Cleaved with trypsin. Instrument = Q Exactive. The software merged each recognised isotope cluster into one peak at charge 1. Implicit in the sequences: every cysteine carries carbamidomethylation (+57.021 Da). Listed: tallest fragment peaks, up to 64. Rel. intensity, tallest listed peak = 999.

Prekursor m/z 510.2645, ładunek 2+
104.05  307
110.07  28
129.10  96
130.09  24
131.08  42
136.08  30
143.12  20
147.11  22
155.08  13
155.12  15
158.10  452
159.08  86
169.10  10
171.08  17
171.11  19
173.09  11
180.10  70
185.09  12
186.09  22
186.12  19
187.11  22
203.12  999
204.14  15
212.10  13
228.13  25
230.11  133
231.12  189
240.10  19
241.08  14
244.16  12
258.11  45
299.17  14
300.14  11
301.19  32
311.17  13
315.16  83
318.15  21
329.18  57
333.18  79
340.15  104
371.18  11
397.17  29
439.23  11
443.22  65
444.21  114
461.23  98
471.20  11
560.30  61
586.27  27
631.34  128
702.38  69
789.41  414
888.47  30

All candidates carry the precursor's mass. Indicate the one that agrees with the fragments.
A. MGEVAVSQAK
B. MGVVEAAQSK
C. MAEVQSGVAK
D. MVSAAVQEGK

D, MVSAAVQEGK.

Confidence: 99%
Peak identities: 104.05 (imm M) | 129.10 (y1-H2O+) | 130.09 (y1-NH3+) | 131.08 (internal SA-CO) | 143.12 (internal AV-CO) | 147.11 (y1+) | 159.08 (internal SA) | 171.11 (internal AV) | 186.12 (y2-H2O+) | 187.11 (y2-NH3+) | 203.12 (a2+) | 204.14 (y2+) | 212.10 (internal SAA-H2O) | 228.13 (internal VQ) | 230.11 (internal SAA) | 231.12 (b2+) | 240.10 (internal QE-H2O) | 258.11 (internal QE) | 299.17 (internal AVQ) | 300.14 (b3-H2O+) | 315.16 (y3-H2O+) | 318.15 (b3+) | 329.18 (internal VSAA) | 333.18 (y3+) | 371.18 (b4-H2O+) | 443.22 (y4-H2O+) | 444.21 (y4-NH3+) | 461.23 (y4+) | 560.30 (y5+) | 631.34 (y6+) | 702.38 (y7+) | 789.41 (y8+) | 888.47 (y9+)